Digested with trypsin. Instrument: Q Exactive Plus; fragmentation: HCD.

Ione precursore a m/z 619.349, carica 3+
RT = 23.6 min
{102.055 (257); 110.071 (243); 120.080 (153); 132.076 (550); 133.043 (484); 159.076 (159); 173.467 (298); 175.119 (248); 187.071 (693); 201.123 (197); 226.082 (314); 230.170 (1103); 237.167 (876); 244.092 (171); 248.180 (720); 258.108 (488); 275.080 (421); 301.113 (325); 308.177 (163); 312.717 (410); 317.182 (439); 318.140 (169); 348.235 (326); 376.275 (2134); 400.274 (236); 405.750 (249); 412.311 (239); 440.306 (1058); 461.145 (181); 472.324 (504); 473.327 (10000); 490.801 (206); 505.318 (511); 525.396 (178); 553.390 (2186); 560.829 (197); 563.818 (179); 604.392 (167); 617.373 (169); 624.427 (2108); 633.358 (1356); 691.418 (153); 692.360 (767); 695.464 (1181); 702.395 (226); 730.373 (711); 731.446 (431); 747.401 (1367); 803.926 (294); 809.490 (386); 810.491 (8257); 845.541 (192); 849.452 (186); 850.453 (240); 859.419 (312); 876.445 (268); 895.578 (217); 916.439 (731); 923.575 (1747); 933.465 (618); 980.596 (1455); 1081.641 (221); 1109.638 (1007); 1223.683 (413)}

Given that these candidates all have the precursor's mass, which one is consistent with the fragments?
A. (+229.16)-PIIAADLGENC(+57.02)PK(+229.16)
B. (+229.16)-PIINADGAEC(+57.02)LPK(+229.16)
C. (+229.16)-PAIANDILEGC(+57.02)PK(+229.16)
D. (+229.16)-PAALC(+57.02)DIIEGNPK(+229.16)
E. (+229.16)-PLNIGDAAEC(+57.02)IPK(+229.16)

A ((+229.16)-PIIAADLGENC(+57.02)PK(+229.16)).

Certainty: almost certain
Assigned peaks: imm E 102.055; imm C(cam) 133.043; internal AD-CO 159.076; internal AD 187.071; internal EN-H2O 226.082; cleaved tag 230.170; y2²⁺ 237.167; internal EN 244.092; internal AAD 258.108; internal NC(+57.02) 275.080; internal GEN 301.113; y3²⁺ 317.182; y1 376.275; a2 412.311; b2 440.306; internal GENC(+57.02) 461.145; y2 473.327; a3 525.396; b3 553.390; b4 624.427; y3 633.358; b5 695.464; y4-NH3 730.373; y4 747.401; b6 810.491; y5-NH3 859.419; y5 876.445; a7 895.578; y6-NH3 916.439; b7 923.575; y6 933.465; b8 980.596; a9 1081.641; b9 1109.638; b10 1223.683